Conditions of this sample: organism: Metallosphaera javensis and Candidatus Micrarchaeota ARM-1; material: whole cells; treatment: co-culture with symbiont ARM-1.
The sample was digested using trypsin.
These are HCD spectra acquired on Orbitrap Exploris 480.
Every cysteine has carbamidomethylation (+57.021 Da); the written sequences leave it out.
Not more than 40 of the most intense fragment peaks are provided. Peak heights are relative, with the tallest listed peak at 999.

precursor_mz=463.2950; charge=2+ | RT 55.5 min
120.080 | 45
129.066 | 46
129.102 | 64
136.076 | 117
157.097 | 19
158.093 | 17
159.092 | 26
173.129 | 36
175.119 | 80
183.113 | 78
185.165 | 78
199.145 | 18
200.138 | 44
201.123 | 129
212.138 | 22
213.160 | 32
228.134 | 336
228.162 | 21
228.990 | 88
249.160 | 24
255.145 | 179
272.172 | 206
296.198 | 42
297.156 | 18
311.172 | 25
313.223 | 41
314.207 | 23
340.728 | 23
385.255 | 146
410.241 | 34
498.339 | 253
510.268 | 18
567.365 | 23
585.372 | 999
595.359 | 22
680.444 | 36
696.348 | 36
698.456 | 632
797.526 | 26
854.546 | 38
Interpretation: no confident match